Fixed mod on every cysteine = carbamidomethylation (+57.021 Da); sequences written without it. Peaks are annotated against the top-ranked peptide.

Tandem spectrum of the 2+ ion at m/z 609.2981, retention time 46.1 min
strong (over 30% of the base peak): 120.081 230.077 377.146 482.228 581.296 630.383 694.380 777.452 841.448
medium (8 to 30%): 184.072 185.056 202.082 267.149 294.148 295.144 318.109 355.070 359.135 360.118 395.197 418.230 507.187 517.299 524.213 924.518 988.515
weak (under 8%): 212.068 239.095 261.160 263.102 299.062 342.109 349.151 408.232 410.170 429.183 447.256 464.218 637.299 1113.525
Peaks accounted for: y2 +M[Oxidation]K 294.148 | y3 +T 395.197 | y4 +S 482.228 | y5 +V 581.296 | y6 +L 694.380 | y7 +F 841.448 | y8 +F 988.515 | b2 +ND 230.077 | b3 +F 377.146 | b4 +F 524.213 | b5 +L 637.299 | y4-CH4SO 418.230 | y4-H2O 464.218 | y5-CH4SO 517.299 | y6-CH4SO 630.383 | y7-CH4SO 777.452 | y8-CH4SO 924.518 | b2-H2O 212.068 | b3-H2O 359.135 | b3-NH3 360.118 | b4-NH3 507.187 | a2 202.082 | a3 349.151 | internal FL 261.160 | internal DF 263.102 | internal FF-CO 267.149 | internal FF 295.144 | internal DFF 410.170 | Imm-F 120.081
Call: NDFFLVSTM[Oxidation]K (99%)
Mods: oxidation on M9 | Monoisotopic mass: 1216.5798 Da | Mass error: +1.5 ppm | Protein: Kelch repeat and BTB domain-containing protein 3 (KBTBD3, Q8NAB2) | Residues: 381-390 | Species: Homo sapiens

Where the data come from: The origin of the sample is Homo sapiens. Proteins were digested with trypsin. Acquired with HCD fragmentation.